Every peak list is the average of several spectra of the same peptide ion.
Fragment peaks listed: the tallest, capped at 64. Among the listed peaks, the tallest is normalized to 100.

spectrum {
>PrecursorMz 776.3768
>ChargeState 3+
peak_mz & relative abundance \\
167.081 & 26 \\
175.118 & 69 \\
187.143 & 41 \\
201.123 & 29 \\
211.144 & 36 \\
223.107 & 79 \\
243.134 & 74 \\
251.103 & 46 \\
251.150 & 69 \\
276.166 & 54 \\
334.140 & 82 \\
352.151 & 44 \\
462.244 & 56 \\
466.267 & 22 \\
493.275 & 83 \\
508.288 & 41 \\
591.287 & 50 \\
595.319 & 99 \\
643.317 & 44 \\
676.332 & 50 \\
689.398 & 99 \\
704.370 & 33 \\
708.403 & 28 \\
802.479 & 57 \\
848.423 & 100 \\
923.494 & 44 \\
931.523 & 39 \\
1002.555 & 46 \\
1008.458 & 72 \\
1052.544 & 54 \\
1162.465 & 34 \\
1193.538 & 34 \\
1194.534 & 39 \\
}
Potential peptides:
1) HLLEPVLEAMN[Deamidated]AC[Carbamidomethyl]GSLEWTR [99%]
Mods: deamidation on N11 and carbamidomethylation on C13
Share of listed intensity explained: 54%
Cleavages seen: 13 of 19
Assignments:
175.118 y1
276.166 y2
462.244 y3
591.287 y4
704.370 y5
848.423 y7
1008.458 y8
251.150 b2
493.275 b4
689.398 b6
802.479 b7
931.523 b8
466.267 b8(2+)
1002.555 b9
201.123 int SL
243.134 int LE

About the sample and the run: The sample under study is from Escherichia coli. Fragment ions were generated by HCD.